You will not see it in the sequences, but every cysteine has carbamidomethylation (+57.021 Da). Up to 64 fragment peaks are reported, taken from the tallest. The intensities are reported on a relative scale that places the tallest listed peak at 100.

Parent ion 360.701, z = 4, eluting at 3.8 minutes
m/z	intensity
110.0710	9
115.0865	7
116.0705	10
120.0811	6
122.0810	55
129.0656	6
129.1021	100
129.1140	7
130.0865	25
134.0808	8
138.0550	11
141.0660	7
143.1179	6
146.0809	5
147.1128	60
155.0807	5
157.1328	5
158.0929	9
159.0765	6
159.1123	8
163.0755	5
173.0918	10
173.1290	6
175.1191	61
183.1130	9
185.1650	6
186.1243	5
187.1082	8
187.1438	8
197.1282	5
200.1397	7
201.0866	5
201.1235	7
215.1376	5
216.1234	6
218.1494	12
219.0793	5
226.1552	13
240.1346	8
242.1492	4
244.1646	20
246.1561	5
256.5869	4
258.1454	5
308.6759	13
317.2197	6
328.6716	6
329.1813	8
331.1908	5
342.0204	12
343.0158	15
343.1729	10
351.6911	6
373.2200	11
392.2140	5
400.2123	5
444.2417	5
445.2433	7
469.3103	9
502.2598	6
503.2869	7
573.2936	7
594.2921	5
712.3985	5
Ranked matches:
1. KAEKAEAGDAPKPK: 99%
Cleavages seen: 6 of 13 | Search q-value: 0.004 | Measured neutral mass: 1438.775 Da | Order not shown by the fragments: K1-A2, K4-A7, G8-A10, P11-K12
Ions assigned: 129.1021 = y1-H2O; 130.0865 = y1-NH3; 147.1128 = y1; 183.1130 = b2-NH3; 200.1397 = b2; 226.1552 = y2-H2O; 244.1646 = y2; 329.1813 = b3; 469.3103 = y4; 712.3985 = y7

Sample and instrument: Ex vivo fecal microbiota cultured with drugs; proteins trypsin-digested; label-free nanoLC-MS/MS on C18 tip column, 1 h gradient, Orbitrap Exploris 480, DDA top-15 HCD. Conditions of this sample: organism: human gut metagenome; material: feces (ex vivo cultured gut microbiota). Proteins were proteolysed with trypsin. Mass spectrometer: Orbitrap Exploris 480. Fragmentation method: HCD.